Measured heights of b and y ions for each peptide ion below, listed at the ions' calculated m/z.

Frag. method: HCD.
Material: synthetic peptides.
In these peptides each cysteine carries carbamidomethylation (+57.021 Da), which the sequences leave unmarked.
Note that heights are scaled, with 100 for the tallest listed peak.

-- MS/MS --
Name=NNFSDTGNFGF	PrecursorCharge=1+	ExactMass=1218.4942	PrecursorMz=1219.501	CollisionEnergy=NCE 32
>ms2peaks
mz: 166.086 I: 7 ion: y1+
mz: 223.108 I: 7 ion: y2+
mz: 229.093 I: 100 ion: b2+
mz: 370.176 I: 10 ion: y3+
mz: 376.162 I: 75 ion: b3+
mz: 463.194 I: 13 ion: b4+
mz: 578.221 I: 9 ion: b5+
mz: 679.268 I: 11 ion: b6+
mz: 736.290 I: 8 ion: b7+
mz: 850.333 I: 4 ion: b8+
mz: 997.401 I: 4 ion: b9+

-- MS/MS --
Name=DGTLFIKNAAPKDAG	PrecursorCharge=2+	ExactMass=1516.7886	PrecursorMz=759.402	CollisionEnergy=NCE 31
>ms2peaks
mz: 173.056 I: 2 ion: b2+
mz: 262.103 I: 2 ion: y3+
mz: 274.103 I: 41 ion: b3+
mz: 315.166 I: 2 ion: y7++
mz: 387.187 I: 19 ion: b4+
mz: 390.198 I: 11 ion: y4+
mz: 436.235 I: 2 ion: y9++
mz: 487.251 I: 100 ion: y5+
mz: 492.777 I: 2 ion: y10++
mz: 534.256 I: 29 ion: b5+
mz: 558.288 I: 15 ion: y6+
mz: 566.311 I: 8 ion: y11++
mz: 622.854 I: 7 ion: y12++
mz: 628.854 I: 4 ion: b12++
mz: 629.325 I: 17 ion: y7+
mz: 647.340 I: 14 ion: b6+
mz: 673.377 I: 2 ion: y13++
mz: 686.367 I: 37 ion: b13++
mz: 701.888 I: 12 ion: y14++
mz: 721.886 I: 18 ion: b14++
mz: 743.368 I: 15 ion: y8+
mz: 775.435 I: 2 ion: b7+
mz: 871.463 I: 32 ion: y9+
mz: 889.478 I: 6 ion: b8+
mz: 960.515 I: 13 ion: b9+
mz: 984.547 I: 21 ion: y10+
mz: 1031.552 I: 37 ion: b10+
mz: 1131.616 I: 21 ion: y11+
mz: 1244.700 I: 2 ion: y12+

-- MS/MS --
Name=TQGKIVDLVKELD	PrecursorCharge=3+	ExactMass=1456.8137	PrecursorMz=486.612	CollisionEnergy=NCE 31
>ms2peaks
mz: 134.045 I: 58 ion: y1+
mz: 230.114 I: 78 ion: b2+
mz: 247.129 I: 24 ion: y2+
mz: 287.135 I: 6 ion: b3+
mz: 302.171 I: 7 ion: y5++
mz: 314.195 I: 7 ion: b6++
mz: 358.713 I: 7 ion: y6++
mz: 371.708 I: 19 ion: b7++
mz: 376.171 I: 7 ion: y3+
mz: 415.230 I: 15 ion: b4+
mz: 428.250 I: 8 ion: b8++
mz: 504.266 I: 100 ion: y4+
mz: 528.314 I: 39 ion: b5+
mz: 586.350 I: 13 ion: y10++
mz: 603.335 I: 90 ion: y5+
mz: 606.353 I: 27 ion: b11++
mz: 614.861 I: 82 ion: y11++
mz: 627.382 I: 15 ion: b6+
mz: 662.895 I: 4 ion: b12++
mz: 678.890 I: 21 ion: y12++
mz: 716.419 I: 33 ion: y6+
mz: 742.409 I: 31 ion: b7+
mz: 831.446 I: 55 ion: y7+
mz: 855.493 I: 15 ion: b8+
mz: 930.514 I: 27 ion: y8+
mz: 954.562 I: 10 ion: b9+
mz: 1043.598 I: 14 ion: y9+

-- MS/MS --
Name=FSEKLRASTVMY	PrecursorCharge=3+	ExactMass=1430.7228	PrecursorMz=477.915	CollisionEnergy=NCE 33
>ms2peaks
mz: 182.081 I: 100 ion: y1+
mz: 235.108 I: 13 ion: b2+
mz: 313.122 I: 11 ion: y2+
mz: 364.150 I: 1 ion: b3+
mz: 381.219 I: 2 ion: b6++
mz: 460.253 I: 6 ion: b8++
mz: 510.777 I: 28 ion: b9++
mz: 560.311 I: 15 ion: b10++
mz: 625.832 I: 1 ion: b11++
mz: 761.430 I: 2 ion: b6+
mz: 832.468 I: 1 ion: b7+
mz: 919.500 I: 3 ion: b8+
mz: 1020.547 I: 16 ion: b9+
mz: 1119.616 I: 13 ion: b10+

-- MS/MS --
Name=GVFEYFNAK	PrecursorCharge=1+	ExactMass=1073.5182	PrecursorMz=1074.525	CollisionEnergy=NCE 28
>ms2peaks
mz: 147.113 I: 4 ion: y1+
mz: 157.097 I: 1 ion: b2+
mz: 218.150 I: 9 ion: y2+
mz: 304.166 I: 26 ion: b3+
mz: 332.193 I: 76 ion: y3+
mz: 433.208 I: 51 ion: b4+
mz: 479.261 I: 100 ion: y4+
mz: 596.271 I: 45 ion: b5+
mz: 642.325 I: 83 ion: y5+
mz: 743.340 I: 25 ion: b6+
mz: 771.367 I: 31 ion: y6+
mz: 857.383 I: 10 ion: b7+
mz: 918.436 I: 44 ion: y7+
mz: 928.420 I: 37 ion: b8+
mz: 1017.504 I: 1 ion: y8+

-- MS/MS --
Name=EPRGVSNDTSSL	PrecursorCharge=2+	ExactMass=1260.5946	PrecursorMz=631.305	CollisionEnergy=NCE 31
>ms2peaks
mz: 132.102 I: 37 ion: y1+
mz: 219.134 I: 100 ion: y2+
mz: 306.166 I: 10 ion: y3+
mz: 428.201 I: 11 ion: b8++
mz: 478.725 I: 21 ion: b9++
mz: 539.294 I: 13 ion: b5+
mz: 626.326 I: 6 ion: b6+
mz: 740.369 I: 13 ion: b7+
mz: 855.396 I: 75 ion: b8+
mz: 956.443 I: 38 ion: b9+
mz: 1043.475 I: 48 ion: b10+
mz: 1130.507 I: 11 ion: b11+
mz: 1132.559 I: 34 ion: y11+